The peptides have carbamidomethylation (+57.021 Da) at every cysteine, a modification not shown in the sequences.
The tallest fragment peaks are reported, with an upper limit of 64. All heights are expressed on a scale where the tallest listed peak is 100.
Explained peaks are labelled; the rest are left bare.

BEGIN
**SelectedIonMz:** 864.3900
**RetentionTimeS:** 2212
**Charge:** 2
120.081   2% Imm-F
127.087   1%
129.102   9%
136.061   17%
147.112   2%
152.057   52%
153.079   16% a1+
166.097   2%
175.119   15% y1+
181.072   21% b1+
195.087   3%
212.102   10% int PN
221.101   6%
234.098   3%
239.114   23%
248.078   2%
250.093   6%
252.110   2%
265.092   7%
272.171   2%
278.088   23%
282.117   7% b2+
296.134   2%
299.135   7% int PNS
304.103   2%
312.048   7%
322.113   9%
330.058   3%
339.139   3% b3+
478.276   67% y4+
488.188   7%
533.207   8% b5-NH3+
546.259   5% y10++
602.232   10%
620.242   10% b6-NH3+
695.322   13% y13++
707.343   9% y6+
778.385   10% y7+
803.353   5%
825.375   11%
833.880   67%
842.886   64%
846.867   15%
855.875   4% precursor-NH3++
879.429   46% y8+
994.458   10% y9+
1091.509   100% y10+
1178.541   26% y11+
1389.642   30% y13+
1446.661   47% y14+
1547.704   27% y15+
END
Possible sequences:
* [+43.0058]-HTGPNSPDTANDGFVR [0.90]
Formula: C71H106N24O27 | Calculated monoisotopic mass: 1726.7659 Da | Bond coverage: 11 of 15 | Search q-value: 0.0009 | Observed mass: 1726.765 Da | Residues whose order the peaks leave open: P4-N5, N11-D12, G13-V15

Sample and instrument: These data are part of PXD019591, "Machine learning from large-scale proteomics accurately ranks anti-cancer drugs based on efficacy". Species of origin: Homo sapiens. Experimental condition: material: cancer cell line. Enzyme: trypsin. MS used: Q Exactive Plus.